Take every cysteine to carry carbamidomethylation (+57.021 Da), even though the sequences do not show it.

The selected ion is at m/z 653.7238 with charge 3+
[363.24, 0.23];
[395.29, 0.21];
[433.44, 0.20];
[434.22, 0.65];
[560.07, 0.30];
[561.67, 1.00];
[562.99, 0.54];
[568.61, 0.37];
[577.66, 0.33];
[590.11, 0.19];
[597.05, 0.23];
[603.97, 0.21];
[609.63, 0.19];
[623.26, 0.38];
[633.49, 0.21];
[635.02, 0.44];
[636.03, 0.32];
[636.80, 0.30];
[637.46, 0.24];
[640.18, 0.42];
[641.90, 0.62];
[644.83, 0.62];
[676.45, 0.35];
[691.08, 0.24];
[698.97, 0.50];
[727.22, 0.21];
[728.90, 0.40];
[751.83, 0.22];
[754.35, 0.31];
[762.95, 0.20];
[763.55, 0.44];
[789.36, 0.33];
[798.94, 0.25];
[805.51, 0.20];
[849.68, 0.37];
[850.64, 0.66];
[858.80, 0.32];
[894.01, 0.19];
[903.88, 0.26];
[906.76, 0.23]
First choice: EIFLSQPILLELEAPLK[Label:13C(6)] (0.99)
Calculated mass: 1958.1435 Da | Cleavages seen: 9 of 16 | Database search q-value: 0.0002 | Observed mass: 1958.150 Da | Stretches of unproven order: E1-I2, F3-L4, Q6-L10, P15-L16
Marked peaks: 363.24 y3 | 434.22 y4 | 577.66 b10(2+) | 590.11 b5 | 633.49 b11-H2O(2+) | 676.45 y6 | 698.97 b12(2+) | 728.90 y13(2+) | 763.55 b13(2+) | 798.94 b14(2+) | 805.51 y7 | 858.80 y15(2+) | 903.88 b16(2+)

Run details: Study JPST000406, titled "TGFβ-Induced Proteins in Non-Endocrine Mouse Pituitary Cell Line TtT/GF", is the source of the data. Sample source (organism): Mus musculus. Experimental condition: strain: TtT/GF; material: cultured cells; silac mix: vehicle (light) and SB431542 TGFβ receptor I inhibitor (heavy); fraction: fraction 2. Digestion: trypsin. Instrument used: LTQ Orbitrap. Fragment m/z values are accurate only to about 0.5.